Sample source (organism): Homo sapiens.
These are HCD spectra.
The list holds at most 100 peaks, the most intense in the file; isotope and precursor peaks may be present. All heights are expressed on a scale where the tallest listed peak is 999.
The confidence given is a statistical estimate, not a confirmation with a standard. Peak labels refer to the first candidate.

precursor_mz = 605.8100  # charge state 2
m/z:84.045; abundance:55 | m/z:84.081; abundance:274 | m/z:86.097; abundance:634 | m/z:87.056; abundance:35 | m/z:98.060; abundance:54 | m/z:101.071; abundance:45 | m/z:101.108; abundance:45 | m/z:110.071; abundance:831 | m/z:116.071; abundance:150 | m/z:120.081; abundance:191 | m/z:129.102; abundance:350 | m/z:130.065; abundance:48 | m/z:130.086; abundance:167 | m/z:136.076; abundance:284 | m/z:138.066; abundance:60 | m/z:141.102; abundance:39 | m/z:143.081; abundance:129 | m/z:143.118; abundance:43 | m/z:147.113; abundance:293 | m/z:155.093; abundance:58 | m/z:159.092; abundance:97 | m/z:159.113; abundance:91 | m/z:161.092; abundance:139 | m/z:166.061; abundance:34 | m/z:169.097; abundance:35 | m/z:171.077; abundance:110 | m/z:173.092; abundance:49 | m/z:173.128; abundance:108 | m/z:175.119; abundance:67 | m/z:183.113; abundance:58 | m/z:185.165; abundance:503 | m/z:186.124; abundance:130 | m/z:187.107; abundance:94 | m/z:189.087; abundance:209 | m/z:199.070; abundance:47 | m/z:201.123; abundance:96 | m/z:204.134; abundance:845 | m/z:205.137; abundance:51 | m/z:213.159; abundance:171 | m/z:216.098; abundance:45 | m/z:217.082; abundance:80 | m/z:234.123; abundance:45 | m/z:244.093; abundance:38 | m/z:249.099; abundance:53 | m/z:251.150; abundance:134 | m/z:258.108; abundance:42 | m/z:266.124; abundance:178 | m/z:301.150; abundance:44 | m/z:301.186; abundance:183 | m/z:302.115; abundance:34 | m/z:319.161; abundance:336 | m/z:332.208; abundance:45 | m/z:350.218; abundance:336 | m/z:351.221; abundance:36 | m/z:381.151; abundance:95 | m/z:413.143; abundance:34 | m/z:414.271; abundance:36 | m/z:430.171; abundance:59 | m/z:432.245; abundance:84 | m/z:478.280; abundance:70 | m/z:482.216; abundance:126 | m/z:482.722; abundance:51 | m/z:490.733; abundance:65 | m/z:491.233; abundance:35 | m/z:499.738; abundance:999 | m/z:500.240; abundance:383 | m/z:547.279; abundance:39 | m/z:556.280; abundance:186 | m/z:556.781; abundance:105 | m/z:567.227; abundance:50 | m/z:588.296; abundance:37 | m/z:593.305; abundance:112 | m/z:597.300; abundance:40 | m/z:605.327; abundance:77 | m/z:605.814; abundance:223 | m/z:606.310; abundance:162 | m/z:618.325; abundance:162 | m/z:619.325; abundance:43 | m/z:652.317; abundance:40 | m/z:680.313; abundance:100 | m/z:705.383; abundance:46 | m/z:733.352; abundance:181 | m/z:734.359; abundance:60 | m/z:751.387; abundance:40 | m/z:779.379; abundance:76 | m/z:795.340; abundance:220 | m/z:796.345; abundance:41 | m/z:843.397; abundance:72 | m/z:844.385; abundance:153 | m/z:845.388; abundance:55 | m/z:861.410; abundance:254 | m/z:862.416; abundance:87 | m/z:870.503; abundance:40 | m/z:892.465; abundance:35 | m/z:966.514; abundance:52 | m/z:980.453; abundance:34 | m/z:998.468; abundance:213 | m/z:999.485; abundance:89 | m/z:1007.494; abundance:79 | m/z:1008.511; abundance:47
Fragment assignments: 84.045 = Imm-Q-NH3 | 84.081 = Imm-K-NH3 | 86.097 = Imm-L/I | 101.071 = Imm-Q | 101.108 = Imm-K | 110.071 = Imm-H | 129.102 = y1-H2O | 130.086 = y1-NH3 | 147.113 = y1 | 159.092 = Imm-W | 185.165 = a2 | 186.124 = y2-H2O | 187.107 = y2-NH3 | 204.134 = y2 | 205.137 = y2 iso1 | 213.159 = b2 | 216.098 = QD-CO internal | 244.093 = QD internal | 251.150 = LH internal | 266.124 = HQ internal | 301.150 = y5-NH3++ | 302.115 = DW internal | 319.161 = y3 | 332.208 = b3-H2O | 350.218 = b3 | 351.221 = b3 iso1 | 381.151 = HQD internal | 430.171 = QDW internal | 432.245 = y4 | 478.280 = b4 | 490.733 = y8-H2O++ | 491.233 = y8-H2O++ iso1 | 499.738 = y8++ | 500.240 = y8++ iso1 | 547.279 = y9-H2O++ | 556.280 = y9++ | 556.781 = y9++ iso1 | 567.227 = HQDW internal | 593.305 = b5 | 597.300 = prec-NH3++ | 605.814 = prec++ | 606.310 = prec++ iso1 | 618.325 = y5 | 619.325 = y5 iso1 | 733.352 = y6 | 734.359 = y6 iso1 | 751.387 = a6 | 779.379 = b6 | 843.397 = y7-H2O | 844.385 = y7-NH3 | 845.388 = y7-NH3 iso1 | 861.410 = y7 | 862.416 = y7 iso1 | 892.465 = b7 | 980.453 = y8-H2O | 998.468 = y8 | 1007.494 = b8
Peptide matches:
1. VLHQDWLN[Deamidated]GK (prob. 90%)
PTMs: deamidation on N8 | Formula: C55H83N15O16 | Calculated mass: 1209.6142 Da | Error: -7.2 ppm | Cleavages seen: 9 of 9 | Precursor neutral mass: 1209.605 Da